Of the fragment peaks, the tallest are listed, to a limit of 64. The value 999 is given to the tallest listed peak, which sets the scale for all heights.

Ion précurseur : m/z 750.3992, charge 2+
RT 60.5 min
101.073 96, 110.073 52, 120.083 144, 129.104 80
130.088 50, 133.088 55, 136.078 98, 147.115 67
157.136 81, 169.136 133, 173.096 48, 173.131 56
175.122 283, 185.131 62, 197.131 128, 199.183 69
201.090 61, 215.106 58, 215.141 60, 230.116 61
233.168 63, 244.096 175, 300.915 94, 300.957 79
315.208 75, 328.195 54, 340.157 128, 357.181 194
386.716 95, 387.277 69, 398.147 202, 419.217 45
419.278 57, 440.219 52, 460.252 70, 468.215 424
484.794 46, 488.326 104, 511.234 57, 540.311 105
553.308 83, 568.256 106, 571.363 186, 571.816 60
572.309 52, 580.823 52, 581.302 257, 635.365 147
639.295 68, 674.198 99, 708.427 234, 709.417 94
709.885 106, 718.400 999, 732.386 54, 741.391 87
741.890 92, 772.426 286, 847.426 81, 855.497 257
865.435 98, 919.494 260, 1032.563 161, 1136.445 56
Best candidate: [Gln->pyro-Glu]-QLDQLFHM[Oxidation]TLVR (almost certain, 99%)
Mods: cyclisation to pyroglutamate on the N-terminus and oxidation on M8 | Molecular formula: C67H106N18O19S | Monoisotopic mass: 1498.7602 Da | Error: +15.7 ppm | Matched intensity: 64% | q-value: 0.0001 | Protein: Uncharacterized protein (BTBSAS_30036, A0A1D2JQY4) | Observed mass: 1498.784 Da
Labelled peaks:
175.122  y1
387.277  y3
488.326  y4
635.365  y5
772.426  y6
386.716  y6^2
919.494  y7
460.252  y7^2
580.823  y9^2
340.157  b3
468.215  b4
581.302  b5
865.435  b7
571.363  y5-CH4SO
708.427  y6-CH4SO
855.497  y7-CH4SO
571.816  y9-H2O^2
572.309  y9-NH3^2
847.426  b7-H2O
197.131  a2
440.219  a4
553.308  a5
718.400  precursor-CH4SO^2
741.391  precursor-H2O^2
741.890  precursor-NH3^2
357.181  internal-LDQ
101.073  imm. Q
110.073  imm. H
120.083  imm. F

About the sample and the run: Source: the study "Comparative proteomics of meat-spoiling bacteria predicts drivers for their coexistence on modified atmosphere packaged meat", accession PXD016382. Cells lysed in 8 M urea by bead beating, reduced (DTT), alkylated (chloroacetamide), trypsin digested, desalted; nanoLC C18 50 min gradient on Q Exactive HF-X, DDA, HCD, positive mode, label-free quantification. Experimental condition: material: bacterial cells; medium: meat simulation medium; time: exponential growth phase. Protease: trypsin. Measured on Q Exactive HF-X (HCD).